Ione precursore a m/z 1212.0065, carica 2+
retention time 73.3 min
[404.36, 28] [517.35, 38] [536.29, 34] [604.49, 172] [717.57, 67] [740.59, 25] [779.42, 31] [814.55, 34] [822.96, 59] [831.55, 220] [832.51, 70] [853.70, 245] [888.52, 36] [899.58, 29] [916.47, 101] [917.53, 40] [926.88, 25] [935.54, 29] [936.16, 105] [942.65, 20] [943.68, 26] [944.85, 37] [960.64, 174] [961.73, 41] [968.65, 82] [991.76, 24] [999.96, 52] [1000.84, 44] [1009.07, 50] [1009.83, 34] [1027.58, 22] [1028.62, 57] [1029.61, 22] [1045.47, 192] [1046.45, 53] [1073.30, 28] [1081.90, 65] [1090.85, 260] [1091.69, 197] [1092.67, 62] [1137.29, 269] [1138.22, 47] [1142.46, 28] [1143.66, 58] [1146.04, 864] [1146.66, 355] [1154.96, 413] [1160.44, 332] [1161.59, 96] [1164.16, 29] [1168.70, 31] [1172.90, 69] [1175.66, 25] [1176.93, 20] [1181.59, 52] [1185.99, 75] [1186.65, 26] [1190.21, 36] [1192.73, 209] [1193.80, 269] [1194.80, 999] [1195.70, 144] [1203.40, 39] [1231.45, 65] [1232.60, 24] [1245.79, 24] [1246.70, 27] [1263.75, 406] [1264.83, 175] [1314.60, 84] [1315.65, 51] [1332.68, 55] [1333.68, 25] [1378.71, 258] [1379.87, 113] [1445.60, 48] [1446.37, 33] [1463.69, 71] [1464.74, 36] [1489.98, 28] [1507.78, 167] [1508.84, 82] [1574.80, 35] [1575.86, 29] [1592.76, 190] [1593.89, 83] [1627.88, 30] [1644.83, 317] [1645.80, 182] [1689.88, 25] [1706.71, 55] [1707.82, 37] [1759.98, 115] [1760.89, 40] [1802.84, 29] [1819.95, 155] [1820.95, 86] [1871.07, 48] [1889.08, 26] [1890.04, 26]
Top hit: DQYEQDHEDATMENLSLNDR (0.99)
Formula: C97H147N29O42S
Bond coverage: 17 of 19
Taxon: Saccharomyces cerevisiae
Labelled peaks:
- y3, 404.36
- y4, 517.35
- y5, 604.49
- y6, 717.57
- y7, 831.55
- y8, 960.64
- y9, 1091.69
- y10, 1192.73
- y11, 1263.75
- y12, 1378.71
- y13, 1507.78
- y14, 1644.83
- y15, 1759.98
- y17 2+, 1009.07
- y18 2+, 1090.85
- y19 2+, 1154.96
- b4, 536.29
- b6, 779.42
- b7, 916.47
- b8, 1045.47
- b9, 1160.44
- b11, 1332.68
- b12, 1463.69
- b13, 1592.76
- b14, 1706.71
- b15, 1819.95
- y8-H2O, 942.65
- y8-NH3, 943.68
- y10-NH3, 1175.66
- y11-H2O, 1245.79
- y11-NH3, 1246.70
- y14-NH3, 1627.88
- b7-NH3, 899.58
- b8-H2O, 1027.58
- b8-NH3, 1028.62
- b9-H2O, 1142.46
- b9-NH3, 1143.66
- b11-H2O, 1314.60
- b12-H2O, 1445.60
- b13-H2O, 1574.80
- b15-NH3, 1802.84
- a7, 888.52
- y7 M+1, 832.51
- b7 M+1, 917.53
- y8 M+1, 961.73
- b8-NH3 M+1, 1029.61
- b8 M+1, 1046.45
- y9 M+1, 1092.67
- b9 M+1, 1161.59
- y11 M+1, 1264.83
- b11 M+1, 1333.68
- y12 M+1, 1379.87
- b12 M+1, 1464.74
- y13 M+1, 1508.84
- b13-H2O M+1, 1575.86
- b13 M+1, 1593.89
- y14 M+1, 1645.80
- b14 M+1, 1707.82
- y15 M+1, 1760.89
- b15 M+1, 1820.95

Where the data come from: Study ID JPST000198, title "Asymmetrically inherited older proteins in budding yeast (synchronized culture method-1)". The sample comes from Saccharomyces cerevisiae. The proteins had been digested by trypsin. Note that the instrument was LTQ Orbitrap. Fragment m/z values are accurate only to about 0.5.